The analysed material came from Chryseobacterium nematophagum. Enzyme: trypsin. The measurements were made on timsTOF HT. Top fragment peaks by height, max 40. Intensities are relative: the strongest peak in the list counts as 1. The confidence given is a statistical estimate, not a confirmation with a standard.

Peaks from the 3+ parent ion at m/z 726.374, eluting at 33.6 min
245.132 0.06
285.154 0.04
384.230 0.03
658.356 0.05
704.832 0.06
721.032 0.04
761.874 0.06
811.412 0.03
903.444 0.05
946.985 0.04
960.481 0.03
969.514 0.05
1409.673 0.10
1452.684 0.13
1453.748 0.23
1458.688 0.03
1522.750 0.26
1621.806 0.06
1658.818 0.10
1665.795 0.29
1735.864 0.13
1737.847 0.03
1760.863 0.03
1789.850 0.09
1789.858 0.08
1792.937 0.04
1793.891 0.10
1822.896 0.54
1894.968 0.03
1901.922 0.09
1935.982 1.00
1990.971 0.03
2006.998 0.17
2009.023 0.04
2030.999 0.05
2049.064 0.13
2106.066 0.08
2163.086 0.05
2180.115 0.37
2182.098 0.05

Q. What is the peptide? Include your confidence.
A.
#1 AVNVKPDNGRDSIYEMIQK (prob. 99%)

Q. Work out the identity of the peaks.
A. b3 (285.15), b4 (384.23), y6 (811.41), y16²⁺ (946.99), b15 (1658.82), y14 (1665.80), b16 (1789.85), y15 (1793.89), y17 (2007.00), b18 (2031.00), y18 (2106.07)